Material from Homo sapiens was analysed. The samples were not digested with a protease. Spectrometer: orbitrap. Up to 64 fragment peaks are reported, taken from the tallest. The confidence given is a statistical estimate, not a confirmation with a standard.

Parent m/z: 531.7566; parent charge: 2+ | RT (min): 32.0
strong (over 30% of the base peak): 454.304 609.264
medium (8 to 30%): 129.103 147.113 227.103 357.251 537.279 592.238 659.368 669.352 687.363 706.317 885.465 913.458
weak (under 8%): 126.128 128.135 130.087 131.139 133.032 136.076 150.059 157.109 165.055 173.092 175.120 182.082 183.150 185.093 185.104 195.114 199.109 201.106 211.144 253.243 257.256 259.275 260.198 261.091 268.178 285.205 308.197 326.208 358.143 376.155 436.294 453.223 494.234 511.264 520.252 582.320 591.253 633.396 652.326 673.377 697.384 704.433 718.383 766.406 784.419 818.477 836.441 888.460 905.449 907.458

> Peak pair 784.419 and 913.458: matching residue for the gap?
The difference is 129.039, which corresponds to glutamate (E), residue mass 129.043.

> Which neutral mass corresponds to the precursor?
Taking the proton mass 1.00728 off the m/z and then multiplying by 2 gives 1061.499 Da.

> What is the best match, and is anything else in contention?
KRPMSSPEM
Match probability: 95%

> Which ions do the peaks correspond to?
{"150.059": "y1", "261.091": "y2-H2O", "268.178": "b2-NH3", "285.205": "b2", "358.143": "y3-H2O", "376.155": "y3", "582.320": "b5-H2O", "659.368": "a6", "669.352": "b6-H2O", "687.363": "b6", "766.406": "b7-H2O", "784.419": "b7", "885.465": "a8", "913.458": "b8"}

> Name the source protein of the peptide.
Host cell factor 1 (HCFC1, P51610), residues 2015 to 2023.